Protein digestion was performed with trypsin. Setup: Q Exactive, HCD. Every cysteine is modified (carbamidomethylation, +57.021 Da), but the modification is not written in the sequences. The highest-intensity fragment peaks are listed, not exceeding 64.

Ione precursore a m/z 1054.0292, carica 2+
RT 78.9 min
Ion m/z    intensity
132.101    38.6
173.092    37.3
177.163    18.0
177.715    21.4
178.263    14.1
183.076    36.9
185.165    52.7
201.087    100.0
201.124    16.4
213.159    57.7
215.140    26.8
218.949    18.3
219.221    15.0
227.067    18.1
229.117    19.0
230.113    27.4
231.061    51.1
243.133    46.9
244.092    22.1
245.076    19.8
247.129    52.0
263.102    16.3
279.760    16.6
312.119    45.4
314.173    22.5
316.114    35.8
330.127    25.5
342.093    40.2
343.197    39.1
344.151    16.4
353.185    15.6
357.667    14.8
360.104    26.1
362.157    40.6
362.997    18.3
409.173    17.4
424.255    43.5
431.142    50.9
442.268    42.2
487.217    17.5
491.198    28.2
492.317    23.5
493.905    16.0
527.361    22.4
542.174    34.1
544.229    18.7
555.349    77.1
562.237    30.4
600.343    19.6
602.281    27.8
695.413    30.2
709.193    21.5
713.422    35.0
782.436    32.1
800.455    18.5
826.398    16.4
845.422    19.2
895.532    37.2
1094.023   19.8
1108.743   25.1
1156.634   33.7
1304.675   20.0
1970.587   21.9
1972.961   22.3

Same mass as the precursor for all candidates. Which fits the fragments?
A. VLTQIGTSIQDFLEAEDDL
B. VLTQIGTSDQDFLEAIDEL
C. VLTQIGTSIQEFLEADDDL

Answer: A, VLTQIGTSIQDFLEAEDDL. The matched b and y ions number 11 for A, 6 for B and 8 for C.

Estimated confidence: 0.99
Ion assignments: 132.101 y1, 185.165 a2, 213.159 b2, 229.117 y2-H2O, 247.129 y2, 314.173 int. LEA, 316.114 int. AED, 342.093 int. EDD-H2O, 343.197 int. LTQ, 344.151 y3-H2O, 360.104 int. EDD, 362.157 y3, 424.255 b4-H2O, 431.142 int. AEDD, 442.268 b4, 491.198 y4, 527.361 a5, 544.229 y5-H2O, 555.349 b5, 562.237 y5, 695.413 b7-H2O, 713.422 b7, 782.436 b8-H2O, 800.455 b8, 895.532 b9-H2O, 1156.634 b11